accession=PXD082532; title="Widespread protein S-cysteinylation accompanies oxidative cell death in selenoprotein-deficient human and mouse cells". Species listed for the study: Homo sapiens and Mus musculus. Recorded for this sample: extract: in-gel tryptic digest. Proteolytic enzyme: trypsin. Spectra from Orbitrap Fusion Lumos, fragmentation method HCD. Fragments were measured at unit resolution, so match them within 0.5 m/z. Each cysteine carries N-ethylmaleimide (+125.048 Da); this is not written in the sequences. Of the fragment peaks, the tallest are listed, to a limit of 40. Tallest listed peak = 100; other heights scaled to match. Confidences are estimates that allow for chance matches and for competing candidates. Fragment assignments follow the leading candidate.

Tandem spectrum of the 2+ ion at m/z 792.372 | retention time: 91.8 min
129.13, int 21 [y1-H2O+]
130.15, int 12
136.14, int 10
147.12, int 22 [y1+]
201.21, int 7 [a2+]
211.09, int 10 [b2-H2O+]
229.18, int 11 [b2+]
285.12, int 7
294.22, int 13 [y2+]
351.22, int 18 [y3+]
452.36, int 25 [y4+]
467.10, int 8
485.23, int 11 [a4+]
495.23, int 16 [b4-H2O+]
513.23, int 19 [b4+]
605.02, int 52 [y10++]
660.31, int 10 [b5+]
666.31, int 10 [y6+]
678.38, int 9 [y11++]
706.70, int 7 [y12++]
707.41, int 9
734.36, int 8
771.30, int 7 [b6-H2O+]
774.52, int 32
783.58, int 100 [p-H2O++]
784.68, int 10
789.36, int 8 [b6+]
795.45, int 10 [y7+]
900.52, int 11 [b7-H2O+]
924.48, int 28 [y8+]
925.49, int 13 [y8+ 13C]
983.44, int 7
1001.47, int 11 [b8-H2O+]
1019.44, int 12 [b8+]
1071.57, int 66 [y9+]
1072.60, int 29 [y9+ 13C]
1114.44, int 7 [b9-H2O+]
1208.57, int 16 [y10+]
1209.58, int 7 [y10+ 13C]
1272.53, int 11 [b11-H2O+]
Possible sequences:
  [+42.0106]-EGFHFEETLTGFK (80%)
Neutral mass: 1582.729 Da